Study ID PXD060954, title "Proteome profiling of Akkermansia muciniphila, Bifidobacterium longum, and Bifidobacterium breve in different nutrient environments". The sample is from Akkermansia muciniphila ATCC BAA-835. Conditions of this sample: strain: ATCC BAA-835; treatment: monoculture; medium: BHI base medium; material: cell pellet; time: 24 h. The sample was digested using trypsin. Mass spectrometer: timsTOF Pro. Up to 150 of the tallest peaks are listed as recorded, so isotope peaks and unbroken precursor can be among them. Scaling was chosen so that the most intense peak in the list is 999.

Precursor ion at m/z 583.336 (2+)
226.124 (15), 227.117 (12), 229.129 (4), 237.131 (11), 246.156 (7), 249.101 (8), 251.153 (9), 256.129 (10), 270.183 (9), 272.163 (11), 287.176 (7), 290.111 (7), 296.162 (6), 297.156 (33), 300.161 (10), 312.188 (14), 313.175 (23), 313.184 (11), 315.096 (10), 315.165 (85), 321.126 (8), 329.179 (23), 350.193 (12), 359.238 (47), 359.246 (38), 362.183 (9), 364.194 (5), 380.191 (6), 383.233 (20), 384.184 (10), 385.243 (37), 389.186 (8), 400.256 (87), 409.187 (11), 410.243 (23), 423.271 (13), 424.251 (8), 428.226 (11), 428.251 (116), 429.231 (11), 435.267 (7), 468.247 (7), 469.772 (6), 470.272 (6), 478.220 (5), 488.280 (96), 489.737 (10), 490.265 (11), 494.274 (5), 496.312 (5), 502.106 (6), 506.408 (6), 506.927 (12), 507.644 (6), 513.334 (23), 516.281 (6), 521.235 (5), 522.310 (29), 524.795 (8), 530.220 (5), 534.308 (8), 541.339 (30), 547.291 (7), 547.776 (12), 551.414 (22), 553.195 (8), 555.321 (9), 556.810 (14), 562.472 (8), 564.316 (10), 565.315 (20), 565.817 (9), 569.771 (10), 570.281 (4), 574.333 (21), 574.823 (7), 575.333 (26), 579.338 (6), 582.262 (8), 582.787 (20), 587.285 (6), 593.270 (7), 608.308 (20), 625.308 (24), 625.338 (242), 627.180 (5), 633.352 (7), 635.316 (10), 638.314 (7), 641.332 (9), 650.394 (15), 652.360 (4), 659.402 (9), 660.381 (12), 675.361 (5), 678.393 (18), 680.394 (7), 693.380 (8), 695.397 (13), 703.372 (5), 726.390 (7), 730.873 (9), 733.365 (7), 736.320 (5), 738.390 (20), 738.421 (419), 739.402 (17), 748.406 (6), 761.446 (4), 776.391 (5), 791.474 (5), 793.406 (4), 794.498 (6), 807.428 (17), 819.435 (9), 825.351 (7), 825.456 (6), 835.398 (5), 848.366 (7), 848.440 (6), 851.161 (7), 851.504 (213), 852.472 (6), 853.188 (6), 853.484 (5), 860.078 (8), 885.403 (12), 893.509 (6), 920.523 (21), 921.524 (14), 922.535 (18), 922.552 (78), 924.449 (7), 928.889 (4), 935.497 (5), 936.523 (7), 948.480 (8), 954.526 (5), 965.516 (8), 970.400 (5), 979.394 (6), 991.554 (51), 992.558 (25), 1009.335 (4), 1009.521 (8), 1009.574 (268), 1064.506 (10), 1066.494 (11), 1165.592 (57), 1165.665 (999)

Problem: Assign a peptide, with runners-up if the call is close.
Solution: GVSAIIHEIAR (99%)

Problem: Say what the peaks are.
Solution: 246.156 y2; 359.238 y3; 488.280 y4; 625.338 y5; 313.175 y5++; 738.421 y6; 851.504 y7; 922.552 y8; 1009.574 y9; 315.165 b4; 428.251 b5; 541.339 b6; 678.393 b7; 807.428 b8; 920.523 b9; 991.554 b10; 229.129 y2-NH3; 470.272 y4-H2O; 608.308 y5-NH3; 297.156 b4-H2O; 410.243 b5-H2O; 660.381 b7-H2O; 400.256 a5; 513.334 a6; 650.394 a7; 574.333 precursor-H2O++; 574.823 precursor-NH3++; 1165.665 precursor; 362.183 int(IHE-H2O); 380.191 int(IHE); 385.243 int(SAII); 435.267 int(AIIH); 921.524 b9 isotope; 992.558 b10 isotope

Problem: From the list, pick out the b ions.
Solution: b4, b5, b6, b7, b8, b9 and b10.